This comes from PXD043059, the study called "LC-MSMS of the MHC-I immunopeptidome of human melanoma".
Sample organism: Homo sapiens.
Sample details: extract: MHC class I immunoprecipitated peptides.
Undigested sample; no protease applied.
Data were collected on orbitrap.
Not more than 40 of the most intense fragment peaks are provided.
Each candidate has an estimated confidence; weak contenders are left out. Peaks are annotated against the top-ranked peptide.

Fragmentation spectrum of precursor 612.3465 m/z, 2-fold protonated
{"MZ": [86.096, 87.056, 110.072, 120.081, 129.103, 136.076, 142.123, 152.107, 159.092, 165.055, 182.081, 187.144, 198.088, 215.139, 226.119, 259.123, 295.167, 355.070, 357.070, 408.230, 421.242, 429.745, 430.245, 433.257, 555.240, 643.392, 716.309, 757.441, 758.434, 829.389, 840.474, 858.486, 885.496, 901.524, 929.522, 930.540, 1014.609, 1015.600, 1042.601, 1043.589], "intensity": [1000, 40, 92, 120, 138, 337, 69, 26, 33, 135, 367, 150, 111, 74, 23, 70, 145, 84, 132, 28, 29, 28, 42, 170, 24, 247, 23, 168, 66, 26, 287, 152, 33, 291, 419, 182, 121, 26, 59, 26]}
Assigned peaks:
- y1+, 182.081
- y2+, 295.167
- b3+, 433.257
- b5+, 643.392
- b6+, 757.441
- b7+, 858.486
- b7++, 429.745
- b8+, 929.522
- b9+, 1042.601
- b7-H2O+, 840.474
- a8+, 901.524
- a9+, 1014.609
- imm L/I, 86.096
- imm N, 87.056
- imm Y, 136.076
Peptide matches:
- RYLPLNTALY (secure)
PTMs: none; Molecular formula: C58H90N14O15; Mass error: +6.1 ppm; Bonds covered: 6 of 9; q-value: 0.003; Protein: PHD finger protein 10 (PHF10, Q8WUB8); Residues: 275-284; Observed mass: 1222.678 Da